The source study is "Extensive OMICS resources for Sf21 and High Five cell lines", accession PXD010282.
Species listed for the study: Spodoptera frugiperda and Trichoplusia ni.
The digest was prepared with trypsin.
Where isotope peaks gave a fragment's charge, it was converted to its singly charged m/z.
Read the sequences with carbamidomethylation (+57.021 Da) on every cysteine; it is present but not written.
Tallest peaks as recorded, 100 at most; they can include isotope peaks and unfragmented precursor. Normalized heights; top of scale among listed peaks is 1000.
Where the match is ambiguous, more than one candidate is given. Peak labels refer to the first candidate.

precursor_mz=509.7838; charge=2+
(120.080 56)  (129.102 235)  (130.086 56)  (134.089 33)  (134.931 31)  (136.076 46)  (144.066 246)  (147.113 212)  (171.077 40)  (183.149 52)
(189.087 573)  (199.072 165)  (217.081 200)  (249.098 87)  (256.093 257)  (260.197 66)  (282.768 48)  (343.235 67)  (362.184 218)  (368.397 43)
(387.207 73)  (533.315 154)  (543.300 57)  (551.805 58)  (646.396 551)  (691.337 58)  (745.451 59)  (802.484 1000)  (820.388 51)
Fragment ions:
y(1) 147.113
y(2) 260.197
y(4) 533.315
y(5) 646.396
y(6) 745.451
y(7) 802.484
b(2) 217.081
y(1)-H2O 129.102
y(1)-NH3 130.086
b(2)-H2O 199.072
b(3)-H2O 256.093
a(2) 189.087
internal-LCL 387.207
Best candidate: DTGVLCLIK 99%
Mods: only the fixed ones
Chemical formula: C44H79N11O14S
Theoretical neutral mass: 1017.5529 Da
Precursor error: +0.2 ppm
Matched intensity: 75%
Bond coverage: 6 of 8
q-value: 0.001
Measured neutral mass: 1017.553 Da